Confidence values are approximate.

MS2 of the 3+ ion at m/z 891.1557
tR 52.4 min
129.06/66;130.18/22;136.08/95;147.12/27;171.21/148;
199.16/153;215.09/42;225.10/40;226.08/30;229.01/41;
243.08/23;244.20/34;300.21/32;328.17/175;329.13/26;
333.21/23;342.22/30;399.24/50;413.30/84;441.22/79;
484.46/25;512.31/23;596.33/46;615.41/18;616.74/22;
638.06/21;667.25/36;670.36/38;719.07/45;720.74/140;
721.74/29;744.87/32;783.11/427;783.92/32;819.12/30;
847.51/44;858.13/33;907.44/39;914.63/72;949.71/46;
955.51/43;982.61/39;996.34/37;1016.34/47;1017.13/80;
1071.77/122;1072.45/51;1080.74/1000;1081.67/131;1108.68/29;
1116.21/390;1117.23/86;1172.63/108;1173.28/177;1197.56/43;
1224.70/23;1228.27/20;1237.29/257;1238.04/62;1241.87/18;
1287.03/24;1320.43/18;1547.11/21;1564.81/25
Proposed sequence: VVEIAPAAQLDPQLRDRLTHDSVK
Probability: 99%
Modified residues: none | Molecular formula: C116H195N35O37 | Precursor error: -0.0 ppm | Bonds covered: 10 of 23 | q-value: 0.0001 | From protein: Pyruvate carboxylase (LOC108715122, A0A1L8GCZ4) | Position in protein: 274-297 | Protein's organism: Xenopus laevis | Observed mass: 2670.445 Da
Annotation: y1-H2O 129.06 | y1 147.12 | a2 171.21 | b2 199.16 | a3 300.21 | b3 328.17 | y3 333.21 | a4 413.30 | b4 441.22 | b5 512.31 | y11^2 670.36 | y19^3 720.74 | y13^2 783.11 | y8 955.51 | y19-H2O^2 1071.77 | y19^2 1080.74 | y20^2 1116.21 | y21^2 1172.63 | y22-H2O^2 1228.27 | y22^2 1237.29 | y23^2 1287.03 | y13 1564.81

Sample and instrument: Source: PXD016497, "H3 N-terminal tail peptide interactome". The sample derives from Xenopus laevis. The sample: material: egg extract; extract: biotinylated H3.3 N-terminal tail peptide pull-down, streptavidin beads. The enzyme used for digestion was trypsin. Instrument: Orbitrap Fusion, HCD. Low-resolution MS/MS; allow 0.5 m/z on fragment masses.